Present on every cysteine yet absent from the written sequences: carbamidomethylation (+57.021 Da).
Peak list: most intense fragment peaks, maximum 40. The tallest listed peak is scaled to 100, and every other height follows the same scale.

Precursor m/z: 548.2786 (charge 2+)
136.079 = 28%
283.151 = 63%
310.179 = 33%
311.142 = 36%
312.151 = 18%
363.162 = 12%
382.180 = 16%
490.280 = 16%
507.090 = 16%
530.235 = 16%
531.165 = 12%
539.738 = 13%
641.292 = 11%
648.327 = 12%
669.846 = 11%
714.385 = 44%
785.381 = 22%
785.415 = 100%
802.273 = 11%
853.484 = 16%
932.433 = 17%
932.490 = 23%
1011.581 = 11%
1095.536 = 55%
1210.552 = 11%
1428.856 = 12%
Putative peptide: YFAYQLYK (confidence 0.99)
Modifications: none
Chemical formula: C56H74N10O13
Monoisotopic mass: 1094.5437 Da
Mass error: -0.9 ppm
Matched intensity: 56%
Bond coverage: 4 of 7
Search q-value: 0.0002
From protein: Annexin (D915_007003, A0A4E0RZC0)
Taxon: Fasciola hepatica
Order taken from the database: Y4-L6, Y7-K8
Peak annotations:
136.079 Imm-Y
283.151 a2
310.179 y2
311.142 b2
382.180 b3
714.385 y5
785.415 y6
932.433 b7-NH3
932.490 y7

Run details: The sample under study is from Fasciola hepatica. Enzyme: trypsin.